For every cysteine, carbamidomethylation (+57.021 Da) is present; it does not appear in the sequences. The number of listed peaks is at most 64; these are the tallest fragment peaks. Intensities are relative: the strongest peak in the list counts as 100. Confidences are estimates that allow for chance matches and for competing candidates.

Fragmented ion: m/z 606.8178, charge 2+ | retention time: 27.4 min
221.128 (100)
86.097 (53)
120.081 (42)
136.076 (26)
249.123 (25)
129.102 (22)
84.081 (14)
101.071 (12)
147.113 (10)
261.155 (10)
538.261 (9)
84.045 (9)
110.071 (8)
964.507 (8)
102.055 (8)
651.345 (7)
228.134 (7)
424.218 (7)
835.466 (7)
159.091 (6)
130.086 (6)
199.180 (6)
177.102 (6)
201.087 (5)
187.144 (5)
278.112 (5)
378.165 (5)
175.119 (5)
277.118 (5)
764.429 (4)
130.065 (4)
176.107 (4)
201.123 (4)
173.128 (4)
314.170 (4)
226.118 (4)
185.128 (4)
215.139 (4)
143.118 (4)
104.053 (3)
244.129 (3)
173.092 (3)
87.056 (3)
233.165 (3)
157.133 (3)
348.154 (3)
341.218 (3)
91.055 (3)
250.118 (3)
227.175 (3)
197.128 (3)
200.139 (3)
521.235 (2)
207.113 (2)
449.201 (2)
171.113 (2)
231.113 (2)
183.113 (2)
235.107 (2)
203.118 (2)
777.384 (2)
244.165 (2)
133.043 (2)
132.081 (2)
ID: TFEALLNYNK
Conf.: 0.99
Molecular formula: C56H85N13O17
Monoisotopic mass: 1211.6186 Da
Precursor mass error: +2.0 ppm
Matched intensity: 81%
Bond coverage: 8 of 9
Residues the ladder does not order: T1-F2
Peaks accounted for: [(221.128, "a2"), (86.097, "imm L/I"), (120.081, "imm F"), (136.076, "imm Y"), (249.123, "b2"), (129.102, "y1-H2O"), (84.081, "imm K-NH3"), (147.113, "y1"), (261.155, "y2"), (538.261, "y4"), (84.045, "imm E-H2O"), (964.507, "y8"), (102.055, "imm E"), (651.345, "y5"), (228.134, "internal LN"), (424.218, "y3"), (835.466, "y7"), (130.086, "y1-NH3"), (199.180, "internal LL-CO"), (201.087, "internal EA"), (278.112, "internal NY"), (378.165, "b3"), (277.118, "internal FE"), (764.429, "y6"), (314.170, "internal EAL"), (185.128, "internal AL"), (244.129, "y2-NH3"), (173.092, "internal EA-CO"), (87.056, "imm N"), (157.133, "internal AL-CO"), (348.154, "internal FEA"), (341.218, "internal LLN"), (250.118, "internal NY-CO"), (227.175, "internal LL"), (200.139, "internal LN-CO"), (521.235, "y4-NH3"), (449.201, "b4"), (231.113, "b2-H2O")]

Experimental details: Protein digestion was performed with trypsin. Which instrument and fragmentation? Q Exactive and HCD.